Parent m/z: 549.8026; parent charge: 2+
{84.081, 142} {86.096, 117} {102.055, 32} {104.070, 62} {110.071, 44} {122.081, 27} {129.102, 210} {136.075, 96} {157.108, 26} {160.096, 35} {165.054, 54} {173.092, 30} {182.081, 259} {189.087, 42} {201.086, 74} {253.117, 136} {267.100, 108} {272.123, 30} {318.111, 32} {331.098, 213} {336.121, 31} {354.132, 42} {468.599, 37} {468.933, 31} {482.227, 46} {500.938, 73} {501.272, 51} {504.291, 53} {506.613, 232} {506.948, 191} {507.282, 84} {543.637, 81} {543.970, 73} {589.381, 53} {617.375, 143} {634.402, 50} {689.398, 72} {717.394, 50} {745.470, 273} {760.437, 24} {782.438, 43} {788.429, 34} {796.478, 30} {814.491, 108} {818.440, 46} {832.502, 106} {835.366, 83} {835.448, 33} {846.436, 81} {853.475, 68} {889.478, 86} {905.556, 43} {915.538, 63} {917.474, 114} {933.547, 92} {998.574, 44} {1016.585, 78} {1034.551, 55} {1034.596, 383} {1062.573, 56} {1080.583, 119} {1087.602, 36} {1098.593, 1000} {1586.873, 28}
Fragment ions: K-NH3 immonium 84.081, L/I immonium 86.096, y1-CH4SO 102.055, Y immonium 136.075, y2 267.100, y3-H2O 336.121, y3 354.132, y4 482.227, b4 504.291, a5 589.381, b5 617.375, b6 745.470, b7-H2O 814.491, b7 832.502, a8 905.556, b8-H2O 915.538, b8 933.547, parent 1098.593
Putative peptide: RALYIKSTM[Oxidation] (prob. 99%)
Formula: C48H83N13O14S; Precursor error: +0.3 ppm; Explained intensity: 41%; Backbone bonds with an ion: 5 of 8; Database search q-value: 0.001

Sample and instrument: Species in the dataset: Homo sapiens and Human immunodeficiency virus 1. Sample conditions: strain: CD4.221-C*12:02; material: B lymphoblastoid cells; treatment: HIV-1 NL4-3 infection; genotype: virus wild type; time: 3 days post infection; extract: HLA class I peptides (W6/32 immunoprecipitation); fraction: even fraction pool. Protease digestion: not performed. Analysis was carried out on Q Exactive HF.